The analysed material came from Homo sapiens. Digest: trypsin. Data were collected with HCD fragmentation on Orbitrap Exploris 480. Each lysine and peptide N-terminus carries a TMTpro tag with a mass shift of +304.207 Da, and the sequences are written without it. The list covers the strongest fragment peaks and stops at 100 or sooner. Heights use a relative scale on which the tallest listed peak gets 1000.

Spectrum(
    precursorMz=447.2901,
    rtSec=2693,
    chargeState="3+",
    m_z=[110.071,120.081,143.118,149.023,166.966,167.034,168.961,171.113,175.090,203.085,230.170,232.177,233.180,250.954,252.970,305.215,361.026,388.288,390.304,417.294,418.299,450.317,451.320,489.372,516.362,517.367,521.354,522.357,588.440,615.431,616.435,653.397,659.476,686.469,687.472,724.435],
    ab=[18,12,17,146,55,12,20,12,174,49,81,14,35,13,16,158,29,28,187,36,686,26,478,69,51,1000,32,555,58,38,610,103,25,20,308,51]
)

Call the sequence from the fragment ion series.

The neutral mass calculated from the precursor m/z 447.2901 and charge 3+ is 1338.848 Da.

y ions read from the C-terminal end; the starting point is water plus a proton (19.018):
y1 451.320: +432.302 = K(+304.21)
y2 522.357: +71.037 = A
y3 653.397: +131.040 = M
y4 724.435: +71.038 = A
From the last y ion to the whole peptide (MH+): 615.42 = a gap of unknown composition

From the N-terminus, the b series, with one proton (1.007) as its origin:
b1 418.299: +417.292 = L/I with the terminal +304.21
b2 517.367: +99.068 = V
b3 616.435: +99.068 = V
b4 687.472: +71.037 = A
Gap between the last b ion and the whole peptide (MH+, less water): 634.37 = a gap of unknown composition

The peptide in the match is IVVAMAK, at 1338.855 Da by calculation. Note that the steps do not separate L from I.

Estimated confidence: 99%
Annotation:
143.118 → internal VA-CO
171.113 → internal VA
175.090 → internal AM-CO
203.085 → internal AM
305.215 → intact tag
390.304 → a1
418.299 → b1
451.320 → y1
489.372 → a2
517.367 → b2
522.357 → y2
588.440 → a3
616.435 → b3
653.397 → y3
659.476 → a4
687.472 → b4
724.435 → y4